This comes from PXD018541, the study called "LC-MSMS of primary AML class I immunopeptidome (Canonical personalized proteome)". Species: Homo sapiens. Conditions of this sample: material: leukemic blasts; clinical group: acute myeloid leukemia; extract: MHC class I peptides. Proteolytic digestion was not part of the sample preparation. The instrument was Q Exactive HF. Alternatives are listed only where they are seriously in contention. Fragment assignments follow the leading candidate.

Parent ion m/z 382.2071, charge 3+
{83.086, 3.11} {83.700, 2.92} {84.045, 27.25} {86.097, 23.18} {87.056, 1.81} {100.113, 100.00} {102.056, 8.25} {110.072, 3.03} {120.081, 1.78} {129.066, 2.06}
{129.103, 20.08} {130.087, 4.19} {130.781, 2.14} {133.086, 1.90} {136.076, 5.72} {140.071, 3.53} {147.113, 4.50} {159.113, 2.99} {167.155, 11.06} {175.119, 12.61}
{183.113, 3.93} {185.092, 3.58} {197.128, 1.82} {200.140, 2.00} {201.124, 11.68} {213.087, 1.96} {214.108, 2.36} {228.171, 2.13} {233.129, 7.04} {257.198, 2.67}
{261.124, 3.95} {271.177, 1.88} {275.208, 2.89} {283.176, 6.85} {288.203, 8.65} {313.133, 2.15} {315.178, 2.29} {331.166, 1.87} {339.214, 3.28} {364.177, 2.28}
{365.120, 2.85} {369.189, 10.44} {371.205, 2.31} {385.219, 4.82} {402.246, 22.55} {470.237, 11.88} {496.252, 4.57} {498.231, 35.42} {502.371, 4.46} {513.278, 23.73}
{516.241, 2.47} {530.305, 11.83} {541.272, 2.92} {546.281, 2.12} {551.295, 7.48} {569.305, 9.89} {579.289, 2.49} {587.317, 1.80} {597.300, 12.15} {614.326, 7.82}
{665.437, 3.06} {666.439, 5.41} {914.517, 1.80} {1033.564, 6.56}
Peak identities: 175.119 (y1), 288.203 (y2), 402.246 (y3), 530.305 (y4), 914.517 (y7), 516.241 (b4), 271.177 (y2-NH3), 385.219 (y3-NH3), 513.278 (y4-NH3), 213.087 (b2-H2O), 369.189 (b3-H2O), 498.231 (b4-H2O), 597.300 (b5-H2O), 102.056 (a1), 84.045 (imm E-H2O), 86.097 (imm L/I), 87.056 (imm N)
Best match: ETREVQNLR
Probability correct: 0.99
Molecular formula: C46H81N17O17
Precursor mass error: -0.1 ppm
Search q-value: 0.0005
Source protein: Splicing factor C9orf78 (C9orf78, Q9NZ63)
Location: 33-41
Measured neutral mass: 1143.599 Da
Stretches of unproven order: E1-T2, R3-E4